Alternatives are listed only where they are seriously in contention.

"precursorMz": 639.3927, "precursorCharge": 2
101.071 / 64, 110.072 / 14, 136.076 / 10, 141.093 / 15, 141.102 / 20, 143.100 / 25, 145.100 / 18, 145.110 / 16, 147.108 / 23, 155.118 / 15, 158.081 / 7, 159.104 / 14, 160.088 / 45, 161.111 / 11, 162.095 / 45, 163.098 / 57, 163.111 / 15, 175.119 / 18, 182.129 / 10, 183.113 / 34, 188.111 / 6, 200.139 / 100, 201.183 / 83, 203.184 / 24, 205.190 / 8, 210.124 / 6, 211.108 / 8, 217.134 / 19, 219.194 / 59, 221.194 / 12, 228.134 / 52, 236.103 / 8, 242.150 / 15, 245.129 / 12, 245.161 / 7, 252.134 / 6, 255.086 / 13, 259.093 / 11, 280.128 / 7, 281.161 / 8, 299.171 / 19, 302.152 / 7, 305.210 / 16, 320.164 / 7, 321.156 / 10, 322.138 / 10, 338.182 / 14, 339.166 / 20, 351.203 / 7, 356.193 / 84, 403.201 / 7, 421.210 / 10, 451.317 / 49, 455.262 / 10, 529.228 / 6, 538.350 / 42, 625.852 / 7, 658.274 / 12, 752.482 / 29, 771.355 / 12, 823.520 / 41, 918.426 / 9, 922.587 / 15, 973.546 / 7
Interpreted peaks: 451.317 (y1) | 538.350 (y2) | 752.482 (y4) | 823.520 (y5) | 922.587 (y6) | 228.134 (b2) | 356.193 (b3) | 455.262 (b4) | 210.124 (b2-H2O) | 211.108 (b2-NH3) | 338.182 (b3-H2O) | 339.166 (b3-NH3) | 200.139 (a2) | 299.171 (QVA internal) | 101.071 (immonium Q) | 305.210 (intact tag)
Interpretation: NLQVALTSK[iTRAQ8plex]
Reliability: very strong
Modifications: an iTRAQ 8-plex tag on K9 | Formula: C49[13C]7H100N15[15N]O17 | Monoisotopic mass: 1276.7658 Da | Precursor mass error: +4.0 ppm | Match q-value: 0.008 | Taxon: Homo sapiens

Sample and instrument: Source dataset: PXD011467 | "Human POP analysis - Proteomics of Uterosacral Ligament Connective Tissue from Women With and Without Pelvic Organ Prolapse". Biological source: Homo sapiens. Recorded for this sample: material: uterosacral ligament connective tissue. The proteins were cleaved with trypsin. Source instrument: Q Exactive.